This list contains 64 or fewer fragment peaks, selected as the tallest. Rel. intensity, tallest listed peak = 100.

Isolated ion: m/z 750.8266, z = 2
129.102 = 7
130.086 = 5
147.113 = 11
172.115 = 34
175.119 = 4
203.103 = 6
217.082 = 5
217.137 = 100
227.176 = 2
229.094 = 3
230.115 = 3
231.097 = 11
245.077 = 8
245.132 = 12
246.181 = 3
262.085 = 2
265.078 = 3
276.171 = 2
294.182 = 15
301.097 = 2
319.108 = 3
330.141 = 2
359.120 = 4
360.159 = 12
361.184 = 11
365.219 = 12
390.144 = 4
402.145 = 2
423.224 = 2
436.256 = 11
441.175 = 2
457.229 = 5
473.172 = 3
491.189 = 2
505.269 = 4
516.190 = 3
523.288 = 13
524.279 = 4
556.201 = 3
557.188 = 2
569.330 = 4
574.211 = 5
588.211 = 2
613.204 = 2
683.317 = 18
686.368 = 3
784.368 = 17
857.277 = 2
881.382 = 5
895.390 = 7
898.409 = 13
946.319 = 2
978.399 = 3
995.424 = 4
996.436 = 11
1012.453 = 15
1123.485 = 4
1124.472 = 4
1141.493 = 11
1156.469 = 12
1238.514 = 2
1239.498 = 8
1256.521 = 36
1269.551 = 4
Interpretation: MIDENNTC[+57.0215]SAAFK
Certainty: 99%
Mods: carbamidomethylation on C8
Chemical formula: C61H97N17O23S2
Theoretical neutral mass: 1499.6385 Da
Cleavages seen: 11 of 12
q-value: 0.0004
Neutral mass: 1499.639 Da
Specificity: one end was not made by the enzyme
Residues the ladder does not order: M1-I2
Identified fragments: {"a2": 217.14, "y11": 1256.52, "y6": 683.32, "y7": 784.37, "y9": 1012.45, "y2": 294.18, "y5": 523.29, "y8": 898.41, "b2": 245.13, "y3": 365.22, "b3": 360.16, "y1": 147.11, "y4": 436.26, "y10": 1141.49, "y11-NH3": 1239.50, "int. DE": 245.08, "y1-H2O": 129.10, "y8-NH3": 881.38, "int. DE-CO": 217.08, "y1-NH3": 130.09, "y9-NH3": 995.42, "int. DEN": 359.12, "y10-H2O": 1123.49, "y10-NH3": 1124.47, "int. C[+57.0215]SAA": 390.14, "int. SAA": 230.12, "int. C[+57.0215]SA": 319.11, "int. NN": 229.09, "int. C[+57.0215]SA-H2O": 301.10, "y11-H2O": 1238.51, "y2-H2O": 276.17, "int. TC[+57.0215]": 262.09, "int. NNT": 330.14}

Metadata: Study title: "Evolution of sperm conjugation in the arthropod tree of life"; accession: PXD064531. Sample conditions: organism: Cuerna striata; material: spermatostyles (pooled from several males); extract: SDS-PAGE gel slice, in-gel tryptic digest; fraction: gel slice 2. For digestion, trypsin was used. Source instrument: Orbitrap Fusion Lumos.